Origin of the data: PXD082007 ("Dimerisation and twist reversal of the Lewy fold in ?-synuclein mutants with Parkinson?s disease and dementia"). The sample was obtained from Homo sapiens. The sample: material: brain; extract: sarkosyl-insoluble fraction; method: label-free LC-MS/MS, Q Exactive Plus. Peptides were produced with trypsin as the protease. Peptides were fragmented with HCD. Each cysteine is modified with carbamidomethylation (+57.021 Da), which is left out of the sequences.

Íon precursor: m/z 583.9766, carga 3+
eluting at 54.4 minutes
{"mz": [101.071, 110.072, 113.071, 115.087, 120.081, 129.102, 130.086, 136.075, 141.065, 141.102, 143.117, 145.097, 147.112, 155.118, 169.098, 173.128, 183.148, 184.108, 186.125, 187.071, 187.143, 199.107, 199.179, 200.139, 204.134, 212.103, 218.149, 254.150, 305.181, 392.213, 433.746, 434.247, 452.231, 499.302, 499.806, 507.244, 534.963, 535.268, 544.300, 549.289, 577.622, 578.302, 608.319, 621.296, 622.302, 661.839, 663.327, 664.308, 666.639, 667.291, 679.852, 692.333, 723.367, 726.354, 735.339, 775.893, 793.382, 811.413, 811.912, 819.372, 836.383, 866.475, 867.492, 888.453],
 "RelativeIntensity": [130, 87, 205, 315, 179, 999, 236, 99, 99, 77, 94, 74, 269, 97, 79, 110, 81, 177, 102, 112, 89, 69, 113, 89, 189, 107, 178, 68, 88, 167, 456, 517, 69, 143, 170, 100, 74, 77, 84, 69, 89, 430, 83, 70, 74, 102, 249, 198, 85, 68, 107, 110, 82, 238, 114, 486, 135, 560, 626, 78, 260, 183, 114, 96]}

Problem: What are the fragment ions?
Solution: immonium Q 101.071; immonium F 120.081; y1-18 129.102; y1-17 130.086; b3-18^2 141.102; y1 147.112; y2-18 186.125; b2 200.139; y2 204.134; y3 305.181; y4 392.213; y5 507.244; b9^2 544.300; p-17^3 578.302; y12^2 661.839; y7 663.327; b12^2 679.852; b13^2 723.367; y13^2 726.354; y14^2 775.893; y15^2 811.413; y15^2 13C 811.912

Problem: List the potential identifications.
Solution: KAVEQRDFIGVDSTGK
Confidence: confident
Other candidates: none close

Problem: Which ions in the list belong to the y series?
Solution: y1, y2, y3, y4, y5, y7, y12, y13, y14 and y15.

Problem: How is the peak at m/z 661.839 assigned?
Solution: At m/z 661.839: y12^2, corresponding to the last 12 residues (QRDFIGVDSTGK), charge 2+.

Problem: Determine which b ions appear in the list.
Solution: b2, b9, b12 and b13.